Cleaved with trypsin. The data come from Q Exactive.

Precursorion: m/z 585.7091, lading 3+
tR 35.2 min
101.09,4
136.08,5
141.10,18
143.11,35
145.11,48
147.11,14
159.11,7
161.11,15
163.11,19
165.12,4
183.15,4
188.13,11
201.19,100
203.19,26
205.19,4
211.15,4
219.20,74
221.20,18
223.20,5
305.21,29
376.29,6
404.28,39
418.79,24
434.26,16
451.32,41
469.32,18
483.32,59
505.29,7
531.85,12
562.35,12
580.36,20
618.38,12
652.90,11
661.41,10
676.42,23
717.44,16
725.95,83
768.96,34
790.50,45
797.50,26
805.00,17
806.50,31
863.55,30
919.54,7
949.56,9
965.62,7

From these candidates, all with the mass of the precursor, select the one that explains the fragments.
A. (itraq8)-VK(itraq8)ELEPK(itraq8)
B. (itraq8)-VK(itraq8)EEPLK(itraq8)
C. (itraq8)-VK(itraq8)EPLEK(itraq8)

C, sequence (itraq8)-VK(itraq8)EPLEK(itraq8). Ion matches (b and y): 9 for A, 9 for B and 11 for C.

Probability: 99%
Interpreted peaks: {"y1+ +K(itraq8)": 451.32, "y2+ +E": 580.36, "y4+ +PL": 790.50, "y5+ +E": 919.54, "y6++ +K(itraq8)": 676.42, "b1+ +(itraq8)-V": 404.28, "b2++ +K(itraq8)": 418.79, "b3+ +E": 965.62, "b3++": 483.32, "b4++ +P": 531.85, "b6++ +LE": 652.90, "y2-H2O+": 562.35, "a1+": 376.29, "whole tag": 305.21}